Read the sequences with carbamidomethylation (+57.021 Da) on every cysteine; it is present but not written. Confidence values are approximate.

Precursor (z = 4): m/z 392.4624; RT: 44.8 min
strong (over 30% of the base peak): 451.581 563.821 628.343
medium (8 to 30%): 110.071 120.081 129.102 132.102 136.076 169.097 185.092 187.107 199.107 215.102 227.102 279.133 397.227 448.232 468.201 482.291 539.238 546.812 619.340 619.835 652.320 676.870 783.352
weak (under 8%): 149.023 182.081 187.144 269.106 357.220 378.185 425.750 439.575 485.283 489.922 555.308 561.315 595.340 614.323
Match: VDPEYLKERRVY (99%)
Molecular formula: C71H111N19O21 | Calculated monoisotopic mass: 1565.8202 Da | Precursor error: +0.2 ppm | Protein match: Beta-arrestin-1 (ARRB1, P49407) | Stretches of unproven order: K7-V11
Peak identities: 628.343 is y9++; 451.581 is y10+++; 563.821 is y8++; 136.076 is Y immonium; 482.291 is y7++; 199.107 is internal PE-CO; 187.107 is a2; 619.835 is y9-NH3++; 619.340 is y9-H2O++; 215.102 is b2; 227.102 is internal PE; 676.870 is y10++; 555.308 is y8-NH3++; 425.750 is y6++; 489.922 is y11+++; 182.081 is y1

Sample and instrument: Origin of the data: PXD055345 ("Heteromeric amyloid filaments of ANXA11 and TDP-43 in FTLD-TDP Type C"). Taxon: Homo sapiens. Experimental condition: material: prefrontal cortex, sarkosyl-insoluble filament extract; clinical group: FTLD-TDP type C; extract: sarkosyl-insoluble, chymotrypsin digest; fraction: 3. Enzyme used for proteolysis: chymotrypsin. Spectra were recorded on Q Exactive Plus using HCD fragmentation.